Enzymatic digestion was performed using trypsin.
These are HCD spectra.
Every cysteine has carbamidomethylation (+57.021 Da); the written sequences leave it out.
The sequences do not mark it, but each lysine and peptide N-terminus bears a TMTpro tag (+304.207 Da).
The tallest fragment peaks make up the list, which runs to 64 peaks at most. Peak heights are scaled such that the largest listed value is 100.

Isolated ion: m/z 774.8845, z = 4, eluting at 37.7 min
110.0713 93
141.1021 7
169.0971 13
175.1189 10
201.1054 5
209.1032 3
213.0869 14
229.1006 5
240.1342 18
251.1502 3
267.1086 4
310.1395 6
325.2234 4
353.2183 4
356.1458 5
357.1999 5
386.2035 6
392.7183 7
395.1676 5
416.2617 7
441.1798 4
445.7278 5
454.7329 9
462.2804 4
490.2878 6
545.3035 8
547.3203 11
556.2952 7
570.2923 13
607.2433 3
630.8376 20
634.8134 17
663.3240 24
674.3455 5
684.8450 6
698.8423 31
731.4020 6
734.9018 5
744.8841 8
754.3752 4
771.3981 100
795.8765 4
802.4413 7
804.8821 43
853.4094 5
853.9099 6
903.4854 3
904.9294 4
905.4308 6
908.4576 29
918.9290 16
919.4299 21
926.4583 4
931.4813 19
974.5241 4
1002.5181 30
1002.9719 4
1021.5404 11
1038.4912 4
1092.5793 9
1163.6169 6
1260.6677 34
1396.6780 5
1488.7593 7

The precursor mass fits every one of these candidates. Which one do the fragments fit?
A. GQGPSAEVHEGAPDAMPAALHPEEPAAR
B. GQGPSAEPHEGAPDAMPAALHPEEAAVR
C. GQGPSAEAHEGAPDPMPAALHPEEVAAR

Candidate C. Matched ions (b and y): 6 for A, 22 for B and 30 for C.

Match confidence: secure
Assigned peaks:
771.3981,y7
110.0713,immonium H
804.8821,b14++
1260.6677,y12
698.8423,b12++
1002.5181,b8
908.4576,y8
663.3240,b11++
919.4299,b16++ 13C
630.8376,y12++
931.4813,b7
240.1342,internal PAA
634.8134,b10++
918.9290,b16++
213.0869,internal PD
169.0971,internal AP
570.2923,b9++
547.3203,b3
1021.5404,y9
175.1189,y1
1092.5793,y10
454.7329,y8++
545.3035,y5
744.8841,y14++
802.4413,b6
1488.7593,y14
141.1021,internal AP-CO
416.2617,y4
310.1395,internal PDP
853.9099,b15++ 13C
1163.6169,y11
731.4020,b5
386.2035,y7++
395.1676,internal AHEG
1396.6780,b12
853.4094,b15++
201.1054,internal PM-CO
674.3455,y6
229.1006,internal PM
356.1458,internal PEE
445.7278,y8-H2O++
795.8765,b14-H2O++
353.2183,internal PAAL
441.1798,internal PDPM
1038.4912,b19++
974.5241,a8
267.1086,internal HE
1002.9719,b18++
754.3752,y7-NH3
251.1502,internal LH
903.4854,a7
209.1032,internal AH